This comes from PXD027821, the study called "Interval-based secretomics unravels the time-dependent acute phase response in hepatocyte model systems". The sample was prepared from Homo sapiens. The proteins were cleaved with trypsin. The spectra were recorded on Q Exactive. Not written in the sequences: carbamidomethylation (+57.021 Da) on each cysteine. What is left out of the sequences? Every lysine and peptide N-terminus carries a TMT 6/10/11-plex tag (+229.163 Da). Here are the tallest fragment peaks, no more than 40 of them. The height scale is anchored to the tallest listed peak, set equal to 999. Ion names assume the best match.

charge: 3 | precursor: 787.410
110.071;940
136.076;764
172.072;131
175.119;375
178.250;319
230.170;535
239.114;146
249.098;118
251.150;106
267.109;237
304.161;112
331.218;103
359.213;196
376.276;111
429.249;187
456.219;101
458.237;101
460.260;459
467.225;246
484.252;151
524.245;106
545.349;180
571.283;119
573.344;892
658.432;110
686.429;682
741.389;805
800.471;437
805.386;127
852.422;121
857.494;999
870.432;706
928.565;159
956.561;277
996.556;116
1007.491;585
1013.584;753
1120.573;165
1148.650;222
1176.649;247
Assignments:
- 175.119: y1
- 304.161: y2
- 805.386: y7
- 359.213: b1
- 460.260: b2
- 573.344: b3
- 686.429: b4
- 800.471: b5
- 857.494: b6
- 956.561: b7
- 1013.584: b8
- 1176.649: b9
- 484.252: y4-CH4SO
- 571.283: y5-CH4SO
- 741.389: y7-CH4SO
- 870.432: y8-CH4SO
- 1007.491: y9-CH4SO
- 1120.573: y10-CH4SO
- 996.556: b8-NH3
- 331.218: a1
- 545.349: a3
- 658.432: a4
- 928.565: a7
- 1148.650: a9
- 172.072: int NG
- 239.114: int HE-CO
- 249.098: int HE-H2O
- 251.150: int LH
- 267.109: int HE
- 110.071: H immonium
- 136.076: Y immonium
- 230.170: intact tag
Possible identities:
1. ETLLNGVGYLHEGLSPM[+15.9949]ER, 99%
Elemental formula: C100[13C]4H167N26[15N]O33S
Bonds covered: 12 of 18
From protein: U5 small nuclear ribonucleoprotein 200 kDa helicase (SNRNP200, O75643)
Location: 1611-1629
Neutral mass: 2359.208 Da